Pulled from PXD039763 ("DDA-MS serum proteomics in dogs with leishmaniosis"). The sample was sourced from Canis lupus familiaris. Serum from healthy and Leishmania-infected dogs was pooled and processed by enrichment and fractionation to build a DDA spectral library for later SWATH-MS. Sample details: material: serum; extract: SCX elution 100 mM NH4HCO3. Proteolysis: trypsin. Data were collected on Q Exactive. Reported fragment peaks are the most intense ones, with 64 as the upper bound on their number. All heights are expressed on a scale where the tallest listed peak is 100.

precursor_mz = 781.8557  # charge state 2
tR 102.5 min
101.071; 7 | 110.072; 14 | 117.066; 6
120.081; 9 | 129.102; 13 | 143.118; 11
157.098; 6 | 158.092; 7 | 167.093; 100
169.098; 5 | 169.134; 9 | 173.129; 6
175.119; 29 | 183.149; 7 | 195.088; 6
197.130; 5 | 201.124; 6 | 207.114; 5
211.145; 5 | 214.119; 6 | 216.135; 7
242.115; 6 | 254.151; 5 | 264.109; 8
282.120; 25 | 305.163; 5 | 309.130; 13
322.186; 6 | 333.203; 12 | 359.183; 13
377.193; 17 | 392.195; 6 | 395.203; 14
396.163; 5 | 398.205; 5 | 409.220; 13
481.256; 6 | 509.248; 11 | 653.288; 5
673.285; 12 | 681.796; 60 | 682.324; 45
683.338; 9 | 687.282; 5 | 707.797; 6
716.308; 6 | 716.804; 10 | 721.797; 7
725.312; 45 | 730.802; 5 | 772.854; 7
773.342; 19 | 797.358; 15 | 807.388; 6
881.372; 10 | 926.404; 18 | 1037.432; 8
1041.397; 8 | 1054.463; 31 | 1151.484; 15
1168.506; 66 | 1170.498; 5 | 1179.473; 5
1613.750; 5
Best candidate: ISH(+57.02)NQEDC(+57.02)ISFR - 90%
Precursor error: +1.6 ppm
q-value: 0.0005
Taxon: Canis lupus
Residues whose order the peaks leave open: none
Peak identities: 1168.506 = y9, 681.796 = y10(2+), 725.312 = y11(2+), 1054.463 = y8, 175.119 = y1, 282.120 = int SH(+57.02), 773.342 = parent-NH3(2+), 926.404 = y7, 377.193 = b3-H2O, 797.358 = y6, 1151.484 = y9-NH3, 110.072 = Imm-H, 395.203 = b3, 409.220 = y3, 309.130 = int H(+57.02)N, 673.285 = y10-NH3(2+), 509.248 = b4, 716.804 = y11-NH3(2+), 881.372 = b7, 120.081 = Imm-F, 1037.432 = y8-NH3, 264.109 = int SH(+57.02)-H2O, 1041.397 = b8, 772.854 = parent-H2O(2+), 101.071 = Imm-Q, 158.092 = y1-NH3, 322.186 = y2, 201.124 = b2, 716.308 = y11-H2O(2+), 392.195 = y3-NH3, 173.129 = a2, 305.163 = y2-NH3, 396.163 = int SH(+57.02)N